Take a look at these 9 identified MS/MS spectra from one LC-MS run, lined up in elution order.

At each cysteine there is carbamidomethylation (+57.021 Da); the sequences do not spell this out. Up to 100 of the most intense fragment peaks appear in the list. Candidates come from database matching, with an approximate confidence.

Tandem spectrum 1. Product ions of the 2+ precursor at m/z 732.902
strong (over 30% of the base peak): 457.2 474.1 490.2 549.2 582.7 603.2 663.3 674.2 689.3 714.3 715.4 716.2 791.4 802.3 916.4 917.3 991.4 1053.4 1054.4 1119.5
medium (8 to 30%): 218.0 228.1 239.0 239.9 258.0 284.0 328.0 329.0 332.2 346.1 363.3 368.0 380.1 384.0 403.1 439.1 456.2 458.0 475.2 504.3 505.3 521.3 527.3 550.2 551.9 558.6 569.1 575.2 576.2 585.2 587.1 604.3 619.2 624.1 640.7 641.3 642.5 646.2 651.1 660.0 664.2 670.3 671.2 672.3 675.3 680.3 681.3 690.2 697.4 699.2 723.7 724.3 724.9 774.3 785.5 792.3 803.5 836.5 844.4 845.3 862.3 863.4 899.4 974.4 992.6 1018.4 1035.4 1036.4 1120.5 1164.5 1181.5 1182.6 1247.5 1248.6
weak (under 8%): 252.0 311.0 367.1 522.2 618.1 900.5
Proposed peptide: ALVQHNKAEQQAK
Certainty: 0.99
Monoisotopic mass: 1463.7845 Da; Backbone bonds with an ion: 11 of 12; Protein: Periplasmic chaperone PpiD (ppiD, P0ADY1); Organism: Escherichia coli; Residues the ladder does not order: A12-K13
Explained peaks:
- 218.0: y2
- 346.1: y3
- 474.1: y4
- 603.2: y5
- 674.2: y6
- 802.3: y7
- 916.4: y8
- 1053.4: y9
- 527.3: y9^2+
- 1181.5: y10
- 640.7: y11^2+
- 697.4: y12^2+
- 284.0: b3
- 549.2: b5
- 663.3: b6
- 791.4: b7
- 862.3: b8
- 991.4: b9
- 1119.5: b10
- 1247.5: b11
- 328.0: y3-H2O
- 456.2: y4-H2O
- 457.2: y4-NH3
- 585.2: y5-H2O
- 899.4: y8-NH3
- 1164.5: y10-NH3
- 646.2: b6-NH3
- 774.3: b7-NH3
- 844.4: b8-H2O
- 974.4: b9-NH3
- 521.3: a5
- 458.0: y4-NH3 isotope
- 475.2: y4 isotope
- 550.2: b5 isotope
- 604.3: y5 isotope
- 664.2: b6 isotope
- 675.3: y6 isotope
- 792.3: b7 isotope
- 803.5: y7 isotope
- 863.4: b8 isotope
- 900.5: y8-NH3 isotope
- 917.3: y8 isotope
- 1054.4: y9 isotope
- 1120.5: b10 isotope
- 1182.6: y10 isotope
- 1248.6: b11 isotope

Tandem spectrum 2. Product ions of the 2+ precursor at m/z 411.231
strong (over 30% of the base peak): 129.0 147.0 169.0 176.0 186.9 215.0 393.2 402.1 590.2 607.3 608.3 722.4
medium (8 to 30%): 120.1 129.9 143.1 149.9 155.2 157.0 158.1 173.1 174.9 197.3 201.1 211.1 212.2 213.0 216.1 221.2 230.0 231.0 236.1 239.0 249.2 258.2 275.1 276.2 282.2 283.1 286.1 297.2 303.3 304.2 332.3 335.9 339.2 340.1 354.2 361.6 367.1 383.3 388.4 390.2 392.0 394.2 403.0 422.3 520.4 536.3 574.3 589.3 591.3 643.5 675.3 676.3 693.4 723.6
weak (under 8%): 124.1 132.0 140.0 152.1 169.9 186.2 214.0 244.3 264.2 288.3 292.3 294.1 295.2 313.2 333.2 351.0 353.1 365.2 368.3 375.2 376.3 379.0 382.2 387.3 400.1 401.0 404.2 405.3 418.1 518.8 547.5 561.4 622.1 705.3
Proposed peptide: VDANFKK
Certainty: 0.99
Monoisotopic mass: 820.4443 Da; Backbone bonds with an ion: 6 of 6; Protein: Iron uptake system component EfeO (efeO, Q8XAS6); Organism: Escherichia coli; Residues the ladder does not order: none
Explained peaks:
- 147.0: y1
- 275.1: y2
- 422.3: y3
- 536.3: y4
- 607.3: y5
- 722.4: y6
- 215.0: b2
- 286.1: b3
- 400.1: b4
- 675.3: b6
- 129.0: y1-H2O
- 705.3: y6-NH3
- 382.2: b4-H2O
- 186.9: a2
- 258.2: a3 or y2-NH3
- 402.1: prec-H2O^2+
- 120.1: immonium F
- 608.3: y5 isotope

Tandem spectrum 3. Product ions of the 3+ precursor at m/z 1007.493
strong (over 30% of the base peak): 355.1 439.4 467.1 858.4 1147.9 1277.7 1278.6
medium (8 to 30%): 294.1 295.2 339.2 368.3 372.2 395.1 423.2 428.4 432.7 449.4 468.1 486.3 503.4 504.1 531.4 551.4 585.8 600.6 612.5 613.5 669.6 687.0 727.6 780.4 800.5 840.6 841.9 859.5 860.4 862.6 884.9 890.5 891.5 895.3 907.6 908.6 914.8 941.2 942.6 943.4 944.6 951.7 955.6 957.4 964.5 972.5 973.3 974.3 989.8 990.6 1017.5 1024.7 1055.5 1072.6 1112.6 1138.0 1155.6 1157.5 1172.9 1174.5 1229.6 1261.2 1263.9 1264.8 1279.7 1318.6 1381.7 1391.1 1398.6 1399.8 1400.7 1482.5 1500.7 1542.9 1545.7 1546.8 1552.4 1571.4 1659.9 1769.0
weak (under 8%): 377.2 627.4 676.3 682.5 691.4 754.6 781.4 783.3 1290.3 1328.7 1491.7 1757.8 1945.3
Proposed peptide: [-17.0265]-QKGAVPYAYTANLGQPDEEDYDAIPRR
Certainty: 0.99
Monoisotopic mass: 3019.4312 Da; Backbone bonds with an ion: 9 of 26; Protein: Argininosuccinate synthase (argG, Q8X9M0); Organism: Escherichia coli; Residues the ladder does not order: Q1-K2, G3-A4, P6-Q15, P16-D17, Y21-D22, A23-I24, P25-R27
Explained peaks:
- 428.4: y3
- 612.5: y5
- 890.5: y7
- 503.4: y8^2+
- 1277.7: y22^2+
- 1391.1: y25^2+
- 368.3: b4
- 467.1: b5
- 1545.7: b15
- 1757.8: b17
- 449.4: b5-H2O
- 780.4: b8-H2O
- 727.6: y6 or b7
- 1147.9: y20^2+ or b21^2+
- 891.5: y7 isotope
- 1546.8: b15 isotope

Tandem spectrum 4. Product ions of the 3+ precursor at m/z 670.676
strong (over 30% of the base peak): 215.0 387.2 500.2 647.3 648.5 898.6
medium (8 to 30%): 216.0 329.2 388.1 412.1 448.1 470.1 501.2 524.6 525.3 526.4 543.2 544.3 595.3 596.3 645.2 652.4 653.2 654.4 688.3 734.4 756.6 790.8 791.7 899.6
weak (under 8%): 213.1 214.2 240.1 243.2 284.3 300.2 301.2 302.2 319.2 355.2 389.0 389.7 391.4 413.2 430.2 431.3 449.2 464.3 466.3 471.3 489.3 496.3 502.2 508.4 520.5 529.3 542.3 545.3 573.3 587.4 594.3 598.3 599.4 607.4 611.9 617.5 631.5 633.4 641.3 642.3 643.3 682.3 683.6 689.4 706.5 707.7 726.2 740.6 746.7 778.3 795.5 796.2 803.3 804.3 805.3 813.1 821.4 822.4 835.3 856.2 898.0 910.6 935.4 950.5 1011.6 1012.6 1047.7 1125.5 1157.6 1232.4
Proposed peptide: TISQLYDPEKGMFLPDR
Certainty: 0.99
Monoisotopic mass: 2008.9928 Da; Backbone bonds with an ion: 12 of 16; Protein: Methionine--tRNA ligase (metG, Q8X7E7); Organism: Escherichia coli; Residues the ladder does not order: T1-I2, P8-E9, P15-R17
Explained peaks:
- 387.2: y3
- 500.2: y4
- 647.3: y5
- 778.3: y6
- 835.3: y7
- 595.3: y10^2+
- 653.2: y11^2+
- 734.4: y12^2+
- 790.8: y13^2+
- 898.6: y15^2+
- 215.0: b2
- 302.2: b3
- 430.2: b4
- 543.2: b5
- 706.5: b6
- 821.4: b7
- 524.6: b9^2+
- 682.3: b12^2+
- 525.3: b5-H2O
- 688.3: b6-H2O
- 388.1: y3 isotope
- 822.4: b7 isotope

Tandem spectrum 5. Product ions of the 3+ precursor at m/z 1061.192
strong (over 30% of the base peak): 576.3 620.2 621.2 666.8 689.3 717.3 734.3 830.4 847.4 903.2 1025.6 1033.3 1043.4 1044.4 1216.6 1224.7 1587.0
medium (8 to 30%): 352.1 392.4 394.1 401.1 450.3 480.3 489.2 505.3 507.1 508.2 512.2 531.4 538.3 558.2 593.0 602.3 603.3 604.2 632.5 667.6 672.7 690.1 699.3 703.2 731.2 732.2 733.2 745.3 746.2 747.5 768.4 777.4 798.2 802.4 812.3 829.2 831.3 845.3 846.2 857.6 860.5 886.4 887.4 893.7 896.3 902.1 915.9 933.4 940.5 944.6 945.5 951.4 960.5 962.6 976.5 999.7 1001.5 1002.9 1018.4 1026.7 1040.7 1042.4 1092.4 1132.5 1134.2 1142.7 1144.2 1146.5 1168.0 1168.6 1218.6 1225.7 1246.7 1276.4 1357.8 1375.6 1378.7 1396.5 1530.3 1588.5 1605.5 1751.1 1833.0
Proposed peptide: NDDYLILDAVNNQVYVNPTNEVIDKM[+15.9949]R
Certainty: 0.99
Monoisotopic mass: 3180.5397 Da; Backbone bonds with an ion: 13 of 26; Protein: Phosphoenolpyruvate-protein phosphotransferase (ptsI, P08839); Organism: Escherichia coli; Residues the ladder does not order: N1-Y4, N12-V14, Y15-V16, P18-E21, V22-D24, K25-R27
Explained peaks:
- 450.3: y3
- 777.4: y6
- 1218.6: y10
- 666.8: y11^2+
- 798.2: y13^2+
- 1025.6: y17^2+
- 1168.0: y20^2+
- 1224.7: y21^2+
- 508.2: b4
- 621.2: b5
- 734.3: b6
- 962.6: b8
- 1033.3: b9
- 1132.5: b10
- 1246.7: b11
- 604.2: b5-NH3
- 830.4: b7-NH3
- 945.5: b8-NH3
- 1357.8: b24-H2O^2+
- 717.3: y18^3+ or b6-NH3
- 847.4: b7 or y14^2+
- 831.3: b7-NH3 isotope

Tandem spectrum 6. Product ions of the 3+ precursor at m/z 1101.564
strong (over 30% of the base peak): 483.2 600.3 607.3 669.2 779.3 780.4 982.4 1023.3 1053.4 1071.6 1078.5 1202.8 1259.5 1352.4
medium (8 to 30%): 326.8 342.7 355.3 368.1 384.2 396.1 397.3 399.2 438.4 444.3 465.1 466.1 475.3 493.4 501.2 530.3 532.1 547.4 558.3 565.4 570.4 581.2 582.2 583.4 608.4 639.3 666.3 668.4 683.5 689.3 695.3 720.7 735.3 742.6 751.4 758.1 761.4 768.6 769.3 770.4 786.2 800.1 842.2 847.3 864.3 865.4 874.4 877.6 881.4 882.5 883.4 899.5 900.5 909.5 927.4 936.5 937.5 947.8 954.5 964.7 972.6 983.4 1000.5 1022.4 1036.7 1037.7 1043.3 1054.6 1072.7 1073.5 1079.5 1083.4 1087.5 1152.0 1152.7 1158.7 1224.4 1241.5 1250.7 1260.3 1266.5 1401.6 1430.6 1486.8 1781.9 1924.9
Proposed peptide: VSEQGVGELTASTPLQEQAIADALDGDYRLR
Certainty: 0.90
Monoisotopic mass: 3301.6426 Da; Backbone bonds with an ion: 13 of 30; Protein: Uncharacterized protein YfeY (yfeY, P76537); Organism: Escherichia coli; Residues the ladder does not order: V1-G5, G7-E8, P14-L15, Q16-A19, I20-D22, A23-D25, G26-D27, Y28-R31
Explained peaks:
- 607.3: y4
- 779.3: y6
- 1078.5: y9
- 689.3: y12^2+
- 1022.4: y18^2+
- 1073.5: y19^2+
- 1152.0: y21^2+
- 1202.8: y22^2+
- 1352.4: y25^2+
- 1401.6: y26^2+
- 501.2: b5
- 600.3: b6
- 786.2: b8
- 899.5: b9
- 1000.5: b10
- 1071.6: b11
- 1158.7: b12
- 1259.5: b13
- 735.3: b15^2+
- 761.4: y6-H2O
- 483.2: b5-H2O
- 582.2: b6-H2O
- 639.3: b7-H2O
- 881.4: b9-H2O
- 982.4: b10-H2O
- 1053.4: b11-H2O
- 444.3: y3 or b4
- 608.4: y4 isotope
- 780.4: y6 isotope
- 983.4: b10-H2O isotope
- 1072.7: b11 isotope
- 1079.5: y9 isotope

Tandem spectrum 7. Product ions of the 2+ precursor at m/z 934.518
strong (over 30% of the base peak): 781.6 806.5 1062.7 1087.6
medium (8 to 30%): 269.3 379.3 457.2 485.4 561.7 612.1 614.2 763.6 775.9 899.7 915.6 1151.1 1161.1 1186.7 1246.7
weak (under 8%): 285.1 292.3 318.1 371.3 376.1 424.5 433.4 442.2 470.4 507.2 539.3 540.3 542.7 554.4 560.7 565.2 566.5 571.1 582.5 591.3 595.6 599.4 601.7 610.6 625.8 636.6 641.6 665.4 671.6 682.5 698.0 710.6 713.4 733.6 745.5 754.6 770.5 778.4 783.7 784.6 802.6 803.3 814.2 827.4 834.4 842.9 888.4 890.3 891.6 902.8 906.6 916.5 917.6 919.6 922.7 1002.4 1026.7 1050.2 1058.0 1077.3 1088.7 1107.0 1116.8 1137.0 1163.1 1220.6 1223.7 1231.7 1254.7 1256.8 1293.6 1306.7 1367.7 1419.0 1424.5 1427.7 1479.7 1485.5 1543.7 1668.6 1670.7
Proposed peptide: TLPEIGAVPAIPQQSSLF
Certainty: 0.90
Monoisotopic mass: 1867.0091 Da; Backbone bonds with an ion: 5 of 17; Protein: UPF0759 protein YecE (yecE, Q8XCI6); Organism: Escherichia coli; Residues the ladder does not order: T1-I5, G6-A7, P9-A10, P12-F18
Explained peaks:
- 806.5: y7
- 919.6: y8
- 1087.6: y10
- 1186.7: y11
- 554.4: b5
- 682.5: b7
- 781.6: b8
- 1062.7: b11
- 763.6: b8-H2O
- 1088.7: y10 isotope

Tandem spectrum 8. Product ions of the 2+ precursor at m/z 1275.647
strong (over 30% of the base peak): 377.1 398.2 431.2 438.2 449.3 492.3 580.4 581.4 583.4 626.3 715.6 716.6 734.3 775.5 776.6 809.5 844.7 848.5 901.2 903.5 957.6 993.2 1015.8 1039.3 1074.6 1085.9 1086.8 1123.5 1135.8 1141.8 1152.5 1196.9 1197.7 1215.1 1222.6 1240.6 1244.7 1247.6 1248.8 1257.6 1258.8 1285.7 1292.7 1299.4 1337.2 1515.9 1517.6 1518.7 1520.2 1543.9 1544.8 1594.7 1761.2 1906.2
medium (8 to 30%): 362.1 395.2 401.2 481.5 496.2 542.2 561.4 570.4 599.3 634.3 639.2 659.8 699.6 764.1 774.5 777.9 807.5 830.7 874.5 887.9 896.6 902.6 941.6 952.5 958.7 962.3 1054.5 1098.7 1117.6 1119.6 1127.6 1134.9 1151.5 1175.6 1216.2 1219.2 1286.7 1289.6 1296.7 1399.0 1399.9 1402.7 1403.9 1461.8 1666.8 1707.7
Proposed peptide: IAVFGSDMTTEIAQELENNQVLK
Certainty: 0.90
Monoisotopic mass: 2549.2683 Da; Backbone bonds with an ion: 8 of 22; Protein: ABC transporter periplasmic-binding protein YphF (yphF, P77269); Organism: Escherichia coli; Residues the ladder does not order: A2-F4, G5-E11, A13-Q14, N18-K23
Explained peaks:
- 715.6: y6
- 844.7: y7
- 957.6: y8
- 1086.8: y9
- 1285.7: y11
- 1399.0: y12
- 1219.2: y22^2+
- 431.2: b4
- 1152.5: b11
- 583.4: y5-H2O
- 958.7: y8 isotope
- 1286.7: y11 isotope

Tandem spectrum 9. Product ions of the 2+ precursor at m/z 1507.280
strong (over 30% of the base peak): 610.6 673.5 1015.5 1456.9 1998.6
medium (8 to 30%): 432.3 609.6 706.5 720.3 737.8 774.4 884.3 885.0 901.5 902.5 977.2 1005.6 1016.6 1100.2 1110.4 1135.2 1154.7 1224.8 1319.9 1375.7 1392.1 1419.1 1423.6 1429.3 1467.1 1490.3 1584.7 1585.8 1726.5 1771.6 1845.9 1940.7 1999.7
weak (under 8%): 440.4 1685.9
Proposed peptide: [-17.0265]-QSILALGEPGTFMTQDVNIIQTQIEQR
Certainty: 0.90
Monoisotopic mass: 3012.5226 Da; Backbone bonds with an ion: 10 of 26; Protein: Cell division protein FtsQ (ftsQ, P06136); Organism: Escherichia coli; Residues the ladder does not order: Q1-L6, G7-E8, P9-M13, D16-I19, Q23-I24, E25-R27
Explained peaks:
- 432.3: y3
- 673.5: y5
- 774.4: y6
- 902.5: y7
- 1015.5: y8
- 1456.9: y12
- 1584.7: y13
- 1685.9: y14
- 1110.4: y19^2+
- 609.6: b6
- 1224.8: y10-H2O
- 1016.6: y8 isotope
- 1585.8: y13 isotope

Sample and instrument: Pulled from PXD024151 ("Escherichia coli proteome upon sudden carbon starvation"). The sample was sourced from Escherichia coli. The study compares the proteome of Escherichia coli in exponential growth in LB with cells that were suddenly shifted to carbon-free M9 salts for 4 hours. Each condition has two biological replicates, analysed label-free. Recorded for this sample: material: cells. Protease for the digest: trypsin. Instrument used: LTQ Orbitrap Elite. Fragmentation used: CID. Fragment masses are of low resolution, good to about 0.5 m/z.